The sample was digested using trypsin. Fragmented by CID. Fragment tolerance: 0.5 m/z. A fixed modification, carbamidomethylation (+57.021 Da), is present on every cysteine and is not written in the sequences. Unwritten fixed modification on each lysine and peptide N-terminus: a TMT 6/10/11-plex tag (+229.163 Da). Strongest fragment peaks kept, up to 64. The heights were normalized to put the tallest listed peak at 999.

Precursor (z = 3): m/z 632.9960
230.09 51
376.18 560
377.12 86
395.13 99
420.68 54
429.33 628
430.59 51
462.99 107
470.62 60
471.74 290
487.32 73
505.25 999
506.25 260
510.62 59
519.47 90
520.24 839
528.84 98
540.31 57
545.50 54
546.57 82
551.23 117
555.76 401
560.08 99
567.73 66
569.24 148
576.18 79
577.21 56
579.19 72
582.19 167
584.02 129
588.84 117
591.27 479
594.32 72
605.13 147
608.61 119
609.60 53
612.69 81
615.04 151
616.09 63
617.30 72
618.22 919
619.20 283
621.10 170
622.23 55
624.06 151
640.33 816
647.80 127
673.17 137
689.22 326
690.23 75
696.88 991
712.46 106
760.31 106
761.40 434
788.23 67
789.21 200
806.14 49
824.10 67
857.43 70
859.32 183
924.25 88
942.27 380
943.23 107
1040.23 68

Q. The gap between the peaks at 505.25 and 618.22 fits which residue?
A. The spacing of 112.97 matches leucine or isoleucine (L/I), whose residue mass is 113.08.

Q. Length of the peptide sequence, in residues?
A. 14 amino acid residues.

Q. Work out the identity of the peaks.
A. 376.18 is y1, 505.25 is y2, 618.22 is y3, 689.22 is y4, 760.31 is y5, 857.43 is y6, 429.33 is y6++, 612.69 is y9++, 673.17 is b5, 788.23 is b6, 859.32 is b7, 1040.23 is b8, 569.24 is b9++, 605.13 is b10++, 640.33 is b11++, 696.88 is b12++, 761.40 is b13++, 487.32 is y2-H2O, 470.62 is y7-H3PO4++, 510.62 is y7-H2O++, 942.27 is b8-H3PO4, 471.74 is b8-H3PO4++, 560.08 is b9-H2O++, 591.27 is b11-H3PO4++, 647.80 is b12-H3PO4++, 712.46 is b13-H3PO4++, 520.24 is y7++ or b9-H3PO4++, 555.76 is b10-H3PO4++ or y8++, 377.12 is y1 13C, 506.25 is y2 13C, 619.20 is y3 13C, 690.23 is y4 13C, 943.23 is b8-H3PO4 13C

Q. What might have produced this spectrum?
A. AAATEDAT(ph)PAALEK
Confidence in the match: secure, 98%